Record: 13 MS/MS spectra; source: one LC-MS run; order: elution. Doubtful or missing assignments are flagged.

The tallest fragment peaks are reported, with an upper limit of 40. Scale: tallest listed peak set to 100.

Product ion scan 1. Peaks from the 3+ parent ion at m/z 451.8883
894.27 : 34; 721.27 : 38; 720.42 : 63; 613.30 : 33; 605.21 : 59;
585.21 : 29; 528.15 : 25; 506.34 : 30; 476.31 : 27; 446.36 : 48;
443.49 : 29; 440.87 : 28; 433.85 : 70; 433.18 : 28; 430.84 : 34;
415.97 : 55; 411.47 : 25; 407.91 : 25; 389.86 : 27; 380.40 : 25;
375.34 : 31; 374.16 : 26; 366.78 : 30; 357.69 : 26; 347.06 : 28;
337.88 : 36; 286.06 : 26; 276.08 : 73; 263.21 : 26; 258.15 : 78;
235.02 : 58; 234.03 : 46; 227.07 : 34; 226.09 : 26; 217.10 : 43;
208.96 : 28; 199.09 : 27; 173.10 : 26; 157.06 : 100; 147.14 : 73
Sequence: KDFDKN(+0.98)EELSK (prob. 0.99)
Labelled peaks: 147.14 = y_1; 226.09 = b_2-H2O; 234.03 = y_2; 347.06 = y_3; 374.16 = b_3-NH3 or b_9 3+; 375.34 = b_6 2+; 476.31 = y_4; 506.34 = b_4; 605.21 = y_5; 613.30 = y_10 2+; 720.42 = y_6; 721.27 = y_6 isotope

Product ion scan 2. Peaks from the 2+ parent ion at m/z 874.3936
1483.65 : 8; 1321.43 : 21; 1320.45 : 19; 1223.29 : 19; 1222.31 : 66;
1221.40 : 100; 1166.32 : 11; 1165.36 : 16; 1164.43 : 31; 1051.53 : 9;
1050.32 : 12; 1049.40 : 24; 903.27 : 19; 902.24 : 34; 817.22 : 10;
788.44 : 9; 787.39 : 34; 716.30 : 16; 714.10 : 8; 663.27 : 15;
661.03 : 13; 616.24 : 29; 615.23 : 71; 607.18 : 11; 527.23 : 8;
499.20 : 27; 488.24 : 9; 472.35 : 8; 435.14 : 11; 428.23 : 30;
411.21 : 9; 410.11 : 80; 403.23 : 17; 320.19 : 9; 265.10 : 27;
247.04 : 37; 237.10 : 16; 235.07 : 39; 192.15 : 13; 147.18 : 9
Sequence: YTYVGN(+0.98)FDATPDNAAK (prob. 0.95)
Labelled peaks: 147.18 = y_1; 237.10 = a_2; 247.04 = b_2-H2O; 265.10 = b_2; 403.23 = y_4; 410.11 = b_3-H2O; 411.21 = b_3-H2O isotope; 428.23 = b_3; 499.20 = a_4; 527.23 = b_4; 615.23 = y_6; 616.24 = y_6 isotope; 661.03 = y_13 2+; 716.30 = y_7; 787.39 = y_8; 788.44 = y_8 isotope; 902.24 = y_9; 903.27 = y_9 isotope; 1049.40 = y_10; 1050.32 = y_10 isotope; 1164.43 = y_11; 1165.36 = y_11 isotope; 1221.40 = y_12; 1222.31 = y_12 isotope; 1320.45 = y_13; 1483.65 = y_14

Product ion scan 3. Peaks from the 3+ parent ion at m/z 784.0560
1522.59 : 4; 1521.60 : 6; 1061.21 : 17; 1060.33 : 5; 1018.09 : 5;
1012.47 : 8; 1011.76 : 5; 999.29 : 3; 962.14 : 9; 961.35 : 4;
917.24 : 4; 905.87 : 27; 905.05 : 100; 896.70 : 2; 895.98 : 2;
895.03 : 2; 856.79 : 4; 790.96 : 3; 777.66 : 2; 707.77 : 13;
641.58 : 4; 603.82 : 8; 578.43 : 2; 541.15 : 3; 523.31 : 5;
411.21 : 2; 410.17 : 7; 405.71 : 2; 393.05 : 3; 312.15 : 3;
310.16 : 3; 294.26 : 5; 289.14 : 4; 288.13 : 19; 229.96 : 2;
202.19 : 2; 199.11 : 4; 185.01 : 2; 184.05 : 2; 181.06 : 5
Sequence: NDPTLPMGQEVVEEPGRPDIR isolated at M+1 (prob. 0.90)
Labelled peaks: 229.96 = b_2; 288.13 = y_2; 310.16 = b_3-NH3; 405.71 = y_7 2+; 410.17 = b_4-H2O; 523.31 = b_5-H2O; 541.15 = b_5; 603.82 = y_16 3+; 707.77 = y_19 3+; 790.96 = y_14 2+; 895.98 = y_16-H2O 2+; 905.05 = y_16 2+; 961.35 = y_17 2+; 1521.60 = b_14-H2O; 1522.59 = b_14-H2O isotope

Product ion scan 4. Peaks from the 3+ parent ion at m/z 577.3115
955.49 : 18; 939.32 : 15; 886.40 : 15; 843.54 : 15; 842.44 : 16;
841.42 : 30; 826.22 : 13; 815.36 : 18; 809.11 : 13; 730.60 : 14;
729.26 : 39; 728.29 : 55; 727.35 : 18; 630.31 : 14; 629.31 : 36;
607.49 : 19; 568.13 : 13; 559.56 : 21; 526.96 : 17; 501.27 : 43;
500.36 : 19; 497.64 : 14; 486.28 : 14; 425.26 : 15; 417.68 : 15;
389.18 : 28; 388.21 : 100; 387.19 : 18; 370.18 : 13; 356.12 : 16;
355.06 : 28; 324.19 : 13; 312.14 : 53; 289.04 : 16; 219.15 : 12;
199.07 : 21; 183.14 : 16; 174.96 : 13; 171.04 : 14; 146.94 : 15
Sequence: SSNVGAVEVASNIIPGSK isolated at M+1 (prob. 0.99)
Labelled peaks: 146.94 = y_1; 174.96 = b_2; 289.04 = b_3; 370.18 = y_4-H2O or b_4-H2O; 388.21 = y_4 or b_4; 501.27 = y_5; 607.49 = y_12 2+; 728.29 = y_7; 815.36 = y_8; 886.40 = y_9

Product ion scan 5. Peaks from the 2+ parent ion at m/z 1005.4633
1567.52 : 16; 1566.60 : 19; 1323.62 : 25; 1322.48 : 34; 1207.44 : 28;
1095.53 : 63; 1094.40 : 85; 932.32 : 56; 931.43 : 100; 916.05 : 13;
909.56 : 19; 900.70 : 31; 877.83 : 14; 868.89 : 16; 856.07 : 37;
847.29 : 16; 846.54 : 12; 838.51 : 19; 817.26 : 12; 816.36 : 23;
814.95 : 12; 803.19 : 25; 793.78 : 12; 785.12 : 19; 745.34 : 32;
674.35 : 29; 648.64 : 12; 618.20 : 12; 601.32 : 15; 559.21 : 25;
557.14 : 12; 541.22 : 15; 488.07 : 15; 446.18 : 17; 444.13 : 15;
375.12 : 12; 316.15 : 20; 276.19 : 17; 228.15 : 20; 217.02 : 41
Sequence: SEVQDEDLYN(+0.98)AADLAVEK (prob. 0.98)
Labelled peaks: 217.02 = b_2; 276.19 = y_2; 316.15 = b_3; 375.12 = y_3; 444.13 = b_4; 446.18 = y_4; 541.22 = b_5-H2O or y_5-H2O; 559.21 = y_5 or b_5; 674.35 = y_6; 745.34 = y_7; 785.12 = b_7-H2O; 803.19 = b_7; 816.36 = y_8; 817.26 = y_8 isotope; 916.05 = b_8; 931.43 = y_9; 932.32 = y_9 isotope; 1094.40 = y_10; 1095.53 = y_10 isotope; 1207.44 = y_11; 1322.48 = y_12; 1323.62 = y_12 isotope; 1566.60 = y_14; 1567.52 = y_14 isotope

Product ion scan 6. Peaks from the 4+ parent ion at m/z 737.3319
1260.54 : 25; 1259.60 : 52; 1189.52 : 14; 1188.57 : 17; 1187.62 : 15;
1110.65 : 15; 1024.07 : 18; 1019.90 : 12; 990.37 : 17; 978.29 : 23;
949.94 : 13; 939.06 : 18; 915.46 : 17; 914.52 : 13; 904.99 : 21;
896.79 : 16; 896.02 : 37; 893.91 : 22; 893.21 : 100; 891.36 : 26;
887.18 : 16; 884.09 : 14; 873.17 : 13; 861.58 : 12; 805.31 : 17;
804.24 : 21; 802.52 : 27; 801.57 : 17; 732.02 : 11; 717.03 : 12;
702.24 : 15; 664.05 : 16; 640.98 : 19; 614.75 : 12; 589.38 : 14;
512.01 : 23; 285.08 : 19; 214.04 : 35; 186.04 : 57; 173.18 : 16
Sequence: SLQFHM(+15.99)TPMVHWPESMVSYESYDK isolated at M+1 (prob. 0.45); else SLQFHMTPMVHWPESM(+15.99)VSYESYDK isolated at M+1 (prob. 0.30); else SLQFHMTPM(+15.99)VHWPESMVSYESYDK isolated at M+1 (prob. 0.10)
Localization is not certain.
Labelled peaks (top candidate): 173.18 = a_2; 512.01 = y_4; 640.98 = y_5; 804.24 = y_6; 873.17 = y_21 3+ or y_7-H2O; 891.36 = y_7; 978.29 = b_16 2+; 990.37 = y_8; 1188.57 = b_10; 1189.52 = b_10 isotope

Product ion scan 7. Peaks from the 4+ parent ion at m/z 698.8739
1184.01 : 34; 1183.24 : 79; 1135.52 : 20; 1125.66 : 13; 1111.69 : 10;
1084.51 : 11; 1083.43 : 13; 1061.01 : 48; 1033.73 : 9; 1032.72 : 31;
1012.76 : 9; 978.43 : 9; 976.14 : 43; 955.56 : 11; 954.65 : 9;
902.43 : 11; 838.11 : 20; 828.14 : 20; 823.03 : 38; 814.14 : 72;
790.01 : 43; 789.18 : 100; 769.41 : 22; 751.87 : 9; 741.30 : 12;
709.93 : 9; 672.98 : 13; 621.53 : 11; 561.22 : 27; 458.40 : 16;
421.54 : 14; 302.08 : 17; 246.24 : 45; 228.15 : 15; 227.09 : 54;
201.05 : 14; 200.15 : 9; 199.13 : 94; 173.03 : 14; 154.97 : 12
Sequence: LIVTPGFLFEHPVYEAQTKYPDVK isolated at M+1 (prob. 0.99)
Labelled peaks: 199.13 = a_2; 227.09 = b_2; 246.24 = y_2; 421.54 = b_8 2+; 458.40 = y_4; 621.53 = y_5; 769.41 = y_13 2+; 789.18 = y_20 3+; 823.03 = y_21 3+; 838.11 = y_14 2+; 902.43 = y_15 2+; 976.14 = y_16 2+; 978.43 = y_8; 1032.72 = y_17 2+; 1125.66 = y_19-H2O 2+; 1183.24 = y_20 2+

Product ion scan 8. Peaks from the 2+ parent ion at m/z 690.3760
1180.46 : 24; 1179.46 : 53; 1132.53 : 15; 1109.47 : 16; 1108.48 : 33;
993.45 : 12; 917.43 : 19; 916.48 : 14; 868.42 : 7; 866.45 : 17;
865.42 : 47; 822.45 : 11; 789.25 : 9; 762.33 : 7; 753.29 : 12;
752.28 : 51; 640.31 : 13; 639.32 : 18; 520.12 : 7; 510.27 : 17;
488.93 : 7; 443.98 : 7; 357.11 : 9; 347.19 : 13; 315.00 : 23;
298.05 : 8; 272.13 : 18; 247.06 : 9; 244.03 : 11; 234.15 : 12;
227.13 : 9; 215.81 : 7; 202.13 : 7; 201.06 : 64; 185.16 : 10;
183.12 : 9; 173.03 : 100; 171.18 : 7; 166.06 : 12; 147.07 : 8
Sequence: SLAN(+0.98)QIIEYLSK (prob. 0.95)
Labelled peaks: 147.07 = y_1; 173.03 = a_2; 183.12 = b_2-H2O; 201.06 = b_2; 234.15 = y_2; 244.03 = a_3; 272.13 = b_3; 347.19 = y_3; 510.27 = y_4; 639.32 = y_5; 752.28 = y_6; 753.29 = y_6 isotope; 865.42 = y_7; 866.45 = y_7 isotope; 993.45 = y_8; 1108.48 = y_9; 1109.47 = y_9 isotope; 1179.46 = y_10; 1180.46 = y_10 isotope

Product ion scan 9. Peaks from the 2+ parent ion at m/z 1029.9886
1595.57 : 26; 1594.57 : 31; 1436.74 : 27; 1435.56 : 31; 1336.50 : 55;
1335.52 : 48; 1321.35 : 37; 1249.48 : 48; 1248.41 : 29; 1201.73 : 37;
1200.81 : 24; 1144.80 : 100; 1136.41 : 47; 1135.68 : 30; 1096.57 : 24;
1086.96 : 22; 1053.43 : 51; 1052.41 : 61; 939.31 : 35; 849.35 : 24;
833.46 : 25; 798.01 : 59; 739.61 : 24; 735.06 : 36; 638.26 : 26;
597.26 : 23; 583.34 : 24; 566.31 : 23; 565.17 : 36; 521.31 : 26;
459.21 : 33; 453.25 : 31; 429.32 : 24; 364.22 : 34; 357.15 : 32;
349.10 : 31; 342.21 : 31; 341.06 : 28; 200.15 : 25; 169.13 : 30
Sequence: TM(+15.99)DLFVSGGGSLLQ(+0.98)DATSSR (prob. 0.80); else other (prob. 0.20)
Labelled peaks: 349.10 = y_3; 364.22 = b_3; 521.31 = y_5; 597.26 = y_12 2+; 849.35 = b_8-H2O; 1249.48 = y_13; 1336.50 = y_14; 1435.56 = y_15; 1436.74 = y_15 isotope

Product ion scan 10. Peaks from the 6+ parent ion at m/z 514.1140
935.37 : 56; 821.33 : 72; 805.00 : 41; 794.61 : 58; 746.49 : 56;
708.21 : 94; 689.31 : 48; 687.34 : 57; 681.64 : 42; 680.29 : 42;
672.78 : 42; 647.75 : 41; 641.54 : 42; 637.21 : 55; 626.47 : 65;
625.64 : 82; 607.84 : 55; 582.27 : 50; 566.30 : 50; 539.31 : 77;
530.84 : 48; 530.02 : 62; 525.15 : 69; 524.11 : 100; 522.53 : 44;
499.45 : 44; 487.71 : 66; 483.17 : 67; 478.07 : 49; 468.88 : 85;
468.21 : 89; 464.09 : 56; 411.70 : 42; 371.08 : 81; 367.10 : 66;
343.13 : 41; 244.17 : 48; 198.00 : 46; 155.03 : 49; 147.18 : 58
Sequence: unassigned

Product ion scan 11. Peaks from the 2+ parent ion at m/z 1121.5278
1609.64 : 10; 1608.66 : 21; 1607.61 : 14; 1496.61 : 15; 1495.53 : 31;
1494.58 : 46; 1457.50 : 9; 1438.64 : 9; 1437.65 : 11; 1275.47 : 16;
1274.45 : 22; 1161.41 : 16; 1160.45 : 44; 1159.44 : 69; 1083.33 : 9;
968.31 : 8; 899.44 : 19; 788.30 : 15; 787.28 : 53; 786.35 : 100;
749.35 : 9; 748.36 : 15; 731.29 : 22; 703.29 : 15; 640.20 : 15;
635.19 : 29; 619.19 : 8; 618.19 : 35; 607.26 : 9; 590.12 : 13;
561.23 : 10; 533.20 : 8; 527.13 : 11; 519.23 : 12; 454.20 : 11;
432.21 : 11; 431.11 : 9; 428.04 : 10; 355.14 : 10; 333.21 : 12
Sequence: GFGC(+57.02)NVIGYDPYLPQEVADK (prob. 0.99)
Labelled peaks: 333.21 = y_3; 432.21 = y_4; 519.23 = b_5-NH3; 533.20 = b_10-H2O 2+; 561.23 = y_5; 607.26 = a_6; 618.19 = b_6-NH3; 619.19 = b_6-NH3 isotope; 635.19 = b_6; 731.29 = b_7-NH3; 748.36 = b_7; 749.35 = b_7 isotope; 786.35 = y_7; 787.28 = y_7 isotope; 899.44 = y_8; 968.31 = b_9; 1083.33 = b_10; 1159.44 = y_10; 1160.45 = y_10 isotope; 1274.45 = y_11; 1275.47 = y_11 isotope; 1437.65 = y_12; 1494.58 = y_13; 1495.53 = y_13 isotope; 1607.61 = y_14

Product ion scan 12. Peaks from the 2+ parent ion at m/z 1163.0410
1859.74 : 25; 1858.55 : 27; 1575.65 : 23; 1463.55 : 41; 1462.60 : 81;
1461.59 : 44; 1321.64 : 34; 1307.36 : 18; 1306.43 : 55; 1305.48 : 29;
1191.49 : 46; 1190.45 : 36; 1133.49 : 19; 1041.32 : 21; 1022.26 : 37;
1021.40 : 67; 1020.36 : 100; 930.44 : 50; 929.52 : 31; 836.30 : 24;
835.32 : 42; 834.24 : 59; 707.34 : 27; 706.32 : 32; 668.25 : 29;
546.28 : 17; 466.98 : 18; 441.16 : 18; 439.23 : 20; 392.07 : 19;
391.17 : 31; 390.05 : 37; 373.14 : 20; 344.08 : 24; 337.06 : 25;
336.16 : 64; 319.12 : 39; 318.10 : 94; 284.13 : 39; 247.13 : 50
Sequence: YTAMPDALGVDGIWGAC(+57.02)GVNEK isolated at M+1 (prob. 0.99)
Labelled peaks: 318.10 = b_3-H2O; 336.16 = b_3; 373.14 = y_3-NH3; 390.05 = y_3; 439.23 = a_4; 466.98 = b_4; 546.28 = y_5; 706.32 = y_6; 834.24 = y_8; 929.52 = y_18 2+; 1020.36 = y_9; 1021.40 = y_9 isotope; 1133.49 = y_10; 1190.45 = y_11; 1191.49 = b_12; 1305.48 = y_12; 1461.59 = y_14

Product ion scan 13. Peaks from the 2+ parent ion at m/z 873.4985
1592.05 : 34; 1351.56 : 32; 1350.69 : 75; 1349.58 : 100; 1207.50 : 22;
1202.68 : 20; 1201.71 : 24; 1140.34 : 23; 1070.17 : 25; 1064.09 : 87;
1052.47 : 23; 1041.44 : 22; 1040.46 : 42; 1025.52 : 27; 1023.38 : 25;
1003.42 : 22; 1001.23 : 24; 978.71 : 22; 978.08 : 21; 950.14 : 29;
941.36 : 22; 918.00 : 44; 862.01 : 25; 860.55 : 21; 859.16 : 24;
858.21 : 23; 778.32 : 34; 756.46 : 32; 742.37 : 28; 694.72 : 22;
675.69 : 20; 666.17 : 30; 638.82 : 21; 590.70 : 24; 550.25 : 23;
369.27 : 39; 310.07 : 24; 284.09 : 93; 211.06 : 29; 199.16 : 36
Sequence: ILGIPLVYVLN(+0.98)C(+57.02)SGVK (prob. 0.70); else other (prob. 0.30)
Labelled peaks: 199.16 = a_2; 284.09 = b_3; 369.27 = a_4; 550.25 = y_5; 675.69 = y_12 2+; 778.32 = y_7; 1023.38 = y_9-NH3; 1040.46 = y_9; 1041.44 = y_9 isotope; 1349.58 = y_12; 1350.69 = y_12 isotope

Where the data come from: Taxonomy: Filifactor alocis. Experimental condition: material: cells; medium: fastidious anaerobe agar; time: 3 days; extract: tryptic digest (PreOmics iST). The peptides come from proteins digested with trypsin. Which instrument and fragmentation? Orbitrap Fusion and HCD. Fragment m/z values are accurate only to about 0.5.